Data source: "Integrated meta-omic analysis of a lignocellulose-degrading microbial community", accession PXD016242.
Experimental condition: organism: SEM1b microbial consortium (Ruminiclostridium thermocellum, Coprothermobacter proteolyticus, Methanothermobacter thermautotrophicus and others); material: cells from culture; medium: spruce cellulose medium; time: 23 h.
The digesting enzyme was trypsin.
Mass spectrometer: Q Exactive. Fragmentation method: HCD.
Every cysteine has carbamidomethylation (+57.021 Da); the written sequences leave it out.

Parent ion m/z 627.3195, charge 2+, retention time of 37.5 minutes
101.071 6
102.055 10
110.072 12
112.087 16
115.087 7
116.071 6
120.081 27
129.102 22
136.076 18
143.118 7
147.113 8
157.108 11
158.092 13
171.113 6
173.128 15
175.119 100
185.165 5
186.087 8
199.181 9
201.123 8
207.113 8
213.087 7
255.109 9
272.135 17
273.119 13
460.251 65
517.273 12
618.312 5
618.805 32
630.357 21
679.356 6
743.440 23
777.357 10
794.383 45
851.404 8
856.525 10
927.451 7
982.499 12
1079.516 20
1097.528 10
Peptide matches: {"RDFFLDGLDR": 0.99}
Elemental formula: C56H84N16O17; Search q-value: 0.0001; Protein: Aminotransferase (Cthe_2793, A3DJ63); Position in protein: 295-304; Measured neutral mass: 1252.624 Da; Stretches of unproven order: F3-L5, L8-D9
Peak labels:
mz,ion
175.119,y1
460.251,y4
794.383,b6
618.805,precursor-NH3++
120.081,immonium F
1079.516,b9
272.135,b2
112.087,immonium R-NH3
158.092,y1-NH3
273.119,y2-NH3
982.499,y8
157.108,y1-H2O
1097.528,y9
777.357,b6-NH3
255.109,b2-NH3
851.404,b7
143.118,internal-GL-CO
679.356,b5
171.113,internal-GL
618.312,precursor-H2O++